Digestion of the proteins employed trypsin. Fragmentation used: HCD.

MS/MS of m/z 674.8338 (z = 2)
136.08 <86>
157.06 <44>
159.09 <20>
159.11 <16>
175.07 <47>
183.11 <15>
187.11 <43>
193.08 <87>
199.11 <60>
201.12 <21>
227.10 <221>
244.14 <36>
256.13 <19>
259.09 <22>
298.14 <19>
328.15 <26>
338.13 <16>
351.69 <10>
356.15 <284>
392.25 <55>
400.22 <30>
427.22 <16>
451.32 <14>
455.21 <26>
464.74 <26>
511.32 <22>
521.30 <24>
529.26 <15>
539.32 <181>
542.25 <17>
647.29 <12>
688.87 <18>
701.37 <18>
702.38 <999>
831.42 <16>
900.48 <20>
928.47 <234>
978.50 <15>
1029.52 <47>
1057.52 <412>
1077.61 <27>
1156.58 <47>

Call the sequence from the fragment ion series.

Precursor (2+) at m/z 674.8338: neutral mass 1347.653 Da.

b-ion series, N-terminus onward, starting at 1.007 (a proton):
b1 392.25: +391.24 = S with the terminal +304.21
b2 539.32: +147.07 = F
b3 702.38: +163.06 = Y
b5 928.47: +226.09 = a gap (could be E + P, in either order)
b6 1057.52: +129.05 = E
b7 1156.58: +99.06 = V
From: last b ion; to: whole peptide (MH+ - H2O); difference: 174.07 = a mass that would fit S + S

Result: [+304.2071]-SFY<226.09>EV<174.07>, incomplete where a mass is shown.

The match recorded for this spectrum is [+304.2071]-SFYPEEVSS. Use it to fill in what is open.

226.09 = PE (calculated 226.095)
174.07 = SS (calculated 174.064)
Its calculated mass is 1347.652 Da, and the precursor gives 1347.653.

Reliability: 0.99
Peak identities:
immonium Y: 136.08
internal VS-CO: 159.11
y2-H2O: 175.07
internal VS: 187.11
y2: 193.08
internal PE-CO: 199.11
internal PE: 227.10
internal EE: 259.09
internal PEE-H2O: 338.13
internal PEE: 356.15
b1: 392.25
internal PEEV: 455.21
a2: 511.32
b2-H2O: 521.30
b2: 539.32
internal PEEVS: 542.25
y6: 647.29
b3: 702.38
a5: 900.48
b5: 928.47
a6: 1029.52
b6: 1057.52
b7: 1156.58